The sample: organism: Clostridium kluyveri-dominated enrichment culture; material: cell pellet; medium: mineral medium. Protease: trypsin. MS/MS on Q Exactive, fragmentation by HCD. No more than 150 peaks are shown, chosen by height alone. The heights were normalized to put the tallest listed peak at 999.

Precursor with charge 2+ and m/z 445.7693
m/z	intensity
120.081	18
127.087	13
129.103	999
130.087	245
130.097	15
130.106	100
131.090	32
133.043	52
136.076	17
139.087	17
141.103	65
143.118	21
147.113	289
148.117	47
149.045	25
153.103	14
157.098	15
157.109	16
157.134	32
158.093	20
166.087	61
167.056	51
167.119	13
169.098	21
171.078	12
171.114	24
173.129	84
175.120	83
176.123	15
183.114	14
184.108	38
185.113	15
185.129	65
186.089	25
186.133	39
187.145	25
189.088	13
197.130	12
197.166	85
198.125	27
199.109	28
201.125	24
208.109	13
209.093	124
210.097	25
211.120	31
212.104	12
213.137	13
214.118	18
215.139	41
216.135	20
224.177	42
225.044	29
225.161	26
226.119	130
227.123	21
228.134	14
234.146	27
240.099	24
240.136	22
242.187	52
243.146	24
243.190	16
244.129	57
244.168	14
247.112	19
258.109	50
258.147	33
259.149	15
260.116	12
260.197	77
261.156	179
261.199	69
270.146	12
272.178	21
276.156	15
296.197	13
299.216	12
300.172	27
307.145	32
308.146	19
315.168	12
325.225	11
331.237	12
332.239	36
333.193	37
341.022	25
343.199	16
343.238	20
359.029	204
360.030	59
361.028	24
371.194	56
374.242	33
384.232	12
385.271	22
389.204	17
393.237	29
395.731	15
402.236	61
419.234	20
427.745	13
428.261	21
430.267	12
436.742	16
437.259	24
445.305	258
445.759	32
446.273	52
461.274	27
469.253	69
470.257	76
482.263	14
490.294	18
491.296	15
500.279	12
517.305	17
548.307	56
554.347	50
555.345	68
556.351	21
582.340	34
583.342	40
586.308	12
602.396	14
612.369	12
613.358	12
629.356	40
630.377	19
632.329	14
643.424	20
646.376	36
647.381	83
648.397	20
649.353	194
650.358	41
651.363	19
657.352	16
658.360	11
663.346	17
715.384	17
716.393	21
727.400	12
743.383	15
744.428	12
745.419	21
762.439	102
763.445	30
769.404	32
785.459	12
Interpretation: KLTSSINK
Probability: 99%
Modified residues: none; Share of listed intensity explained: 42%; Bonds covered: 7 of 7; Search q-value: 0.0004
Interpreted peaks:
y1 147.11
y2 261.16
y3 374.24
y4 461.27
y5 548.31
y6 649.35
y7 762.44
b2 242.19
b3 343.24
b4 430.27
b5 517.31
b6 630.38
b7 744.43
y1-H2O 129.10
y1-NH3 130.09
y2-H2O 243.15
y2-NH3 244.13
y6-NH3 632.33
y7-NH3 745.42
b2-H2O 224.18
b2-NH3 225.16
b3-H2O 325.23
b5-NH3 500.28
b6-H2O 612.37
b6-NH3 613.36
b7-NH3 727.40
p-NH3++ 437.26
internal-SIN 315.17
internal-LTSS 389.20
y1-H2O isotope 130.11
y1-NH3 isotope 131.09
y1 isotope 148.12
b2 isotope 243.19
y6 isotope 650.36
y6 2nd isotope 651.36
y7 isotope 763.45